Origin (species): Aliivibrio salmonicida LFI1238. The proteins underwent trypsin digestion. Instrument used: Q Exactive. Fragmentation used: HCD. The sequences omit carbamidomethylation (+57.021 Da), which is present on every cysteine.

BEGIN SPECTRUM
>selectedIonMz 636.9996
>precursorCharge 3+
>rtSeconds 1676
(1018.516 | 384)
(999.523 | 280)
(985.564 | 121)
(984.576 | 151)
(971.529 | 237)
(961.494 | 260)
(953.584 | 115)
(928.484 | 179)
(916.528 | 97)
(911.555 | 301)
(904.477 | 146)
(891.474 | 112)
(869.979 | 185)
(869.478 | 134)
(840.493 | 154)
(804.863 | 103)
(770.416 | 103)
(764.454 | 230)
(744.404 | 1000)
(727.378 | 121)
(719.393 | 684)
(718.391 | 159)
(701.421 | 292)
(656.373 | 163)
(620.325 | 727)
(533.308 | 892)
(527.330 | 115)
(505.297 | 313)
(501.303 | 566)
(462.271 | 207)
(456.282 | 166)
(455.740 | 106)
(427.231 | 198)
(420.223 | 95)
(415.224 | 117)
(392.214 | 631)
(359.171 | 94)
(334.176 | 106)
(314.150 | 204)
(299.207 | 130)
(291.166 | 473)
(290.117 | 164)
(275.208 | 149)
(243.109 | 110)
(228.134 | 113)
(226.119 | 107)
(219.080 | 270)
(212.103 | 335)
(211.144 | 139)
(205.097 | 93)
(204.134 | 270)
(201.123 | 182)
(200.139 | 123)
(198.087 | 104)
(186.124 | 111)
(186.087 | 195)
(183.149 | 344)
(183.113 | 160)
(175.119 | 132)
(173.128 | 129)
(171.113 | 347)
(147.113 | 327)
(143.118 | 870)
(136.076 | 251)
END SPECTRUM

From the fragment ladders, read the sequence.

Taking the precursor at m/z 636.9996 with its charge of 3+, we get a neutral mass of 1907.977 Da.

Starting from water plus a proton (19.018), the y series reads from the C-terminus:
y1 147.113: +128.095 = K
y2 204.134: +57.021 = G
y3 291.166: +87.032 = S
y4 392.214: +101.048 = T
y5 505.297: +113.083 = L/I
y6 620.325: +115.028 = D
y7 719.393: +99.068 = V
y9 904.477: +185.084 = a gap, perhaps A + N, or G + Q
y10 961.494: +57.017 = G
y11 1018.516: +57.022 = G
Between the last y ion and the whole peptide (MH+): 890.47 = a gap, not read here

Starting from a proton (1.007), the b series reads from the N-terminus:
b2 186.124: +185.117 = a gap, perhaps G + K
b3 299.207: +113.083 = L/I
b4 462.271: +163.064 = Y
b5 533.308: +71.037 = A
b7 744.404: +211.096 = a gap, perhaps N + P
b8 891.474: +147.070 = F

Partial sequence: [gap 185.117]LYA[gap 211.096]FGG[gap 185.084]VDLTSGK. L = Leu or Ile.

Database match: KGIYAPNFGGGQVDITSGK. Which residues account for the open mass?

Gap 185.117 -> KG (185.116)
Gap 211.096 -> PN (211.096)
Gap 185.084 -> GQ (185.080)
Its calculated mass is 1907.974 Da, and the precursor gives 1907.977.

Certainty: very strong
Peaks accounted for: 136.076 [immonium Y], 143.118 [internal-GI-CO], 147.113 [y1], 171.113 [internal-GI], 186.087 [internal-GQ], 186.124 [b2], 200.139 [internal-QV-CO], 204.134 [y2], 205.097 [internal-FG], 212.103 [internal-PN], 228.134 [internal-QV], 243.109 [internal-GGQ], 291.166 [y3], 299.207 [b3], 334.176 [internal-GIY], 359.171 [internal-PNF], 392.214 [y4], 415.224 [y8-H2O++], 462.271 [b4], 505.297 [y5], 533.308 [b5], 620.325 [y6], 719.393 [y7], 727.378 [b7-NH3], 744.404 [b7], 891.474 [b8], 904.477 [y9], 961.494 [y10], 1018.516 [y11]
Looks chimeric with: RGLTVENTGAPITVPVGTK/3 at m/z 637.36, with 501.303 [y5], 527.330 [b5], 656.373 [b6], 701.421 [y7], 770.416 [b7], 911.555 [y9], 928.484 [b9], 999.523 [b10]